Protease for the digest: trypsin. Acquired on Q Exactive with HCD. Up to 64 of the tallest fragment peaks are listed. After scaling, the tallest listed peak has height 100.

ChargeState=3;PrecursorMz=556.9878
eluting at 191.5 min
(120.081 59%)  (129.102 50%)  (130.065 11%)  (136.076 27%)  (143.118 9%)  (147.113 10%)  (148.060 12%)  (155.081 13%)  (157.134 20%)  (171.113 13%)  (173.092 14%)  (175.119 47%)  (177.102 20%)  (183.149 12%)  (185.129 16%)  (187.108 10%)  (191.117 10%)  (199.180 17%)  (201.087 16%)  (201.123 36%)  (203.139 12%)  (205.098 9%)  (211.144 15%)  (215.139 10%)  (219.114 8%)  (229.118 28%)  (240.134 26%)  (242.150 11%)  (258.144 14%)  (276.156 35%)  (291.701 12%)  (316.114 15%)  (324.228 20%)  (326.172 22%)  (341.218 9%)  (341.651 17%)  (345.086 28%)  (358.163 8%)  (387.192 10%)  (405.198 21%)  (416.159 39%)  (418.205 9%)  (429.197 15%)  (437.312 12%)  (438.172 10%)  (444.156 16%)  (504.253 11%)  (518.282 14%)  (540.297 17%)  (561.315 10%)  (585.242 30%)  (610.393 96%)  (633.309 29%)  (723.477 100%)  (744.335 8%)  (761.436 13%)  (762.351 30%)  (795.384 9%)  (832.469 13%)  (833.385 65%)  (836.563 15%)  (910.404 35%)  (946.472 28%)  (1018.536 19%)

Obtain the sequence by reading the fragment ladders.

For the precursor at m/z 556.9878 in charge state 3+, the neutral mass is 1667.942 Da.

For the y series, read from the C-terminus and start from water plus a proton (19.018):
y1 148.060: +129.042 = E
y2 276.156: +128.096 = K
y3 405.198: +129.042 = E
y4 518.282: +113.084 = L/I
y5 633.309: +115.027 = D
y6 762.351: +129.042 = E
y7 833.385: +71.034 = A
y8 946.472: +113.087 = L/I
End of the y ladder to MH+: 722.48 = a gap of unknown composition

b series, reading in from the N-terminus, initial value a proton (1.007):
b 610.393: +609.386 = a gap of unknown composition
b 723.477: +113.084 = L/I
b 836.563: +113.086 = L/I

Sequence with mass gaps: [609.386 Da]LLAEDLEKE. Any L could be I.

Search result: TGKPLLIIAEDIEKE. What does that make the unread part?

609.386 Da is TGKPLL, whose residues add up to 609.385.
Whole peptide: calculated 1667.935 Da, measured 1667.942.

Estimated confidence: confident
Assigned peaks: 148.06 [y1], 258.14 [y2-H2O], 276.16 [y2], 316.11 [internal-AED], 324.23 [internal-PLL], 358.16 [internal-EDI], 405.20 [y3], 429.20 [internal-IAED], 437.31 [internal-PLLI], 518.28 [y4], 610.39 [b6], 633.31 [y5], 723.48 [b7], 744.34 [y6-H2O], 762.35 [y6], 833.39 [y7], 836.56 [b8], 946.47 [y8]